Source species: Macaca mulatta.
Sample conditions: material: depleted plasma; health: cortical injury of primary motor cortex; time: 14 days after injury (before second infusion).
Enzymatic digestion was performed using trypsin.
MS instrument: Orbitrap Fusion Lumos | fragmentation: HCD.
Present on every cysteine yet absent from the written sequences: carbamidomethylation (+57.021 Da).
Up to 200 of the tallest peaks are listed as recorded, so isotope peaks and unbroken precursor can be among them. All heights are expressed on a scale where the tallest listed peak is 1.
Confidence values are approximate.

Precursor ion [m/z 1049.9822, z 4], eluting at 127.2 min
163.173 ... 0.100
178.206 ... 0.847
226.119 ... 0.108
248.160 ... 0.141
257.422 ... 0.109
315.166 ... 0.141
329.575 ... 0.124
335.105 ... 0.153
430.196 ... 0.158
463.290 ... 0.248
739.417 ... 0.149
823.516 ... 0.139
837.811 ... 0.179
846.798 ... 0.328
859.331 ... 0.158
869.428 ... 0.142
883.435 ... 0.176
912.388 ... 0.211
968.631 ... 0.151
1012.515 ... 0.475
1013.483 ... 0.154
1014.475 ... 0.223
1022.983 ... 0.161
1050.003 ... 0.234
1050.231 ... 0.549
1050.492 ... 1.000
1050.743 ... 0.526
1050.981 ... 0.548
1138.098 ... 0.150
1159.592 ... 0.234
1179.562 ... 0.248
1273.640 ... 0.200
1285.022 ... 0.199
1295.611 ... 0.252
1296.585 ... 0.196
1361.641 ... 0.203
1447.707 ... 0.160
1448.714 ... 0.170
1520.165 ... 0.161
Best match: DKADCVQTLLLDQQHMFGSSVTDCSSNFCLFESKTK
ID confidence: 0.90
Monoisotopic mass: 4195.8959 Da
Precursor error: +0.9 ppm
Cleavages seen: 12 of 35
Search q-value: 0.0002
From protein: Serotransferrin (TF, A0A5K1UJL3)
Residues: 611-646
Protein's organism: Macaca mulatta
Order not fixed by the main ion series: D1-A3, C5-H15, M16-V21, T22-D23, C29-L30, F31-E32, S33-K34, T35-K36
Peaks accounted for: 1012.515 (y8) | 1295.611 (b23(2+)) | 463.290 (y4) | 1159.592 (y9) | 1014.475 (b9-NH3) | 912.388 (y15(2+)) | 1273.640 (y10) | 883.435 (b15(2+)) | 1448.714 (y12 13C) | 1447.707 (y12) | 430.196 (b4) | 1013.483 (b9-H2O) | 335.105 (int CSS) | 739.417 (y6) | 315.166 (b3) | 248.160 (y2) | 226.119 (b2-H2O)